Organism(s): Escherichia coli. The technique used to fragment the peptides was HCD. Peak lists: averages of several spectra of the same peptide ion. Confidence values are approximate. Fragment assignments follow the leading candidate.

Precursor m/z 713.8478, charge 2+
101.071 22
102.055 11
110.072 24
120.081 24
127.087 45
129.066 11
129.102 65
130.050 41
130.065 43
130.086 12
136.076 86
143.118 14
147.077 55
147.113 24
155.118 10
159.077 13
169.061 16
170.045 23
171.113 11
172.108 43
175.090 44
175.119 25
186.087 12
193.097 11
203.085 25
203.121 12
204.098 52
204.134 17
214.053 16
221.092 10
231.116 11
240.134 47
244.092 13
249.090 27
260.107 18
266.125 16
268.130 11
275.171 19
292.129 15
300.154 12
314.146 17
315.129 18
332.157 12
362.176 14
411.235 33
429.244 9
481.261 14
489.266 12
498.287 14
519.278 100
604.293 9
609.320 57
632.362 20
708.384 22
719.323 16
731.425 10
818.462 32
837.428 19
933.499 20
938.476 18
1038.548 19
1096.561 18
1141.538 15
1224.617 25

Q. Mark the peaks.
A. 102.055: immonium E | 129.102: y1-H2O | 130.086: y1-NH3 | 136.076: immonium Y | 147.113: y1 | 175.090: a2 | 203.085: b2 | 244.092: int GEG | 260.107: b3 | 519.278: y5 | 604.293: y12-NH3(2+) | 632.362: y6 | 731.425: y7 | 818.462: y8 | 1038.548: y10 | 1224.617: y12

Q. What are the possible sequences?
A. AMGEGYSVIPSSTK
ID confidence: very strong
Competing matches: none in contention

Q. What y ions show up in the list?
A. y1, y5, y6, y7, y8, y10 and y12.